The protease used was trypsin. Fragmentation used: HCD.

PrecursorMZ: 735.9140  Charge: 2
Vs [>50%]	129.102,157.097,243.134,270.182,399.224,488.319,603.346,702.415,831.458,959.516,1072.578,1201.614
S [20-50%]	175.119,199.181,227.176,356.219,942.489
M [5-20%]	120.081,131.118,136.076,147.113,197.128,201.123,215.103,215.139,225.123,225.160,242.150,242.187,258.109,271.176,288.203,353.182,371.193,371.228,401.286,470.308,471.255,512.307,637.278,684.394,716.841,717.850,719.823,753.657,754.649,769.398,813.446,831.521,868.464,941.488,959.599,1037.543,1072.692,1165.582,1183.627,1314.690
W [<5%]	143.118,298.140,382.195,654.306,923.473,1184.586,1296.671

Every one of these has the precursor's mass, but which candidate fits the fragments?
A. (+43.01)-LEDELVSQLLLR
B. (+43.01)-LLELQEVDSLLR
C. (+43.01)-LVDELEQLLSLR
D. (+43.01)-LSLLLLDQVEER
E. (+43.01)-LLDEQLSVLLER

B, sequence (+43.01)-LLELQEVDSLLR. b and y ions matched in the spectrum: 5 for A, 13 for B, 6 for C, 2 for D and 4 for E.

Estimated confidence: firm, 99%
Annotation: b2 = 270.18, y8 = 959.52, y7 = 831.46, b1 = 157.10, y4 = 488.32, b3 = 399.22, a1 = 129.10, LE internal = 243.13, y5 = 603.35, y6 = 702.42, y1 = 175.12, LEL internal = 356.22, y8-NH3 = 942.49, LL internal = 227.18, LL-CO internal = 199.18, LQ internal = 242.15, LE-CO internal = 215.14, y4-H2O = 470.31, y2 = 288.20, b10 = 1183.63, y7-H2O = 813.45, ELQ internal = 371.19, y8-H2O++ = 471.26, b4 = 512.31, LE-H2O internal = 225.12, a2 = 242.19, y2-NH3 = 271.18, y3 = 401.29, ELQ-H2O internal = 353.18, VD internal = 215.10, QE internal = 258.11, a3 = 371.23, SL internal = 201.12